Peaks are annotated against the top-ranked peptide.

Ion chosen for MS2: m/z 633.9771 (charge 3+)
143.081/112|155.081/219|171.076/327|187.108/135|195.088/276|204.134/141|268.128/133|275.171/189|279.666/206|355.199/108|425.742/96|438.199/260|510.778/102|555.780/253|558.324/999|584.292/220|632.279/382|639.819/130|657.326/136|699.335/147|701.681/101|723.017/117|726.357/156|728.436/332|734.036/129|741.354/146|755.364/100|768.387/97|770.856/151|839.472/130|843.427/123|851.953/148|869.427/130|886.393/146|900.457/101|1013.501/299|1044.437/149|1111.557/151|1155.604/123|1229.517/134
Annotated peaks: 204.134 (y2 +GK), 275.171 (y3 +A), 558.324 (y6 +P[+15.9949]GL), 279.666 (y6++), 728.436 (y8 +GL), 1155.604 (y12), 768.387 (y16++), 195.088 (b2 +GH), 632.279 (b7), 1044.437 (b11), 1229.517 (b13 +QG), 187.108 (y2-NH3), 143.081 (internal-P[+15.9949]G-CO), 155.081 (internal-GP), 171.076 (internal-P[+15.9949]G), 268.128 (internal-P[+15.9949]GP), 355.199 (internal-P[+15.9949]GLA), 438.199 (internal-P[+15.9949]GPP[+15.9949]G)
Proposed peptide: GHP[+15.9949]GPP[+15.9949]GP[+15.9949]P[+15.9949]GEQGLP[+15.9949]GLAGK (65%)
Neutral mass: 1898.909 Da

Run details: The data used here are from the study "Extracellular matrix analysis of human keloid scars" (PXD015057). This sample is of Homo sapiens origin. Protease for the digest: trypsin. Which instrument? Q Exactive.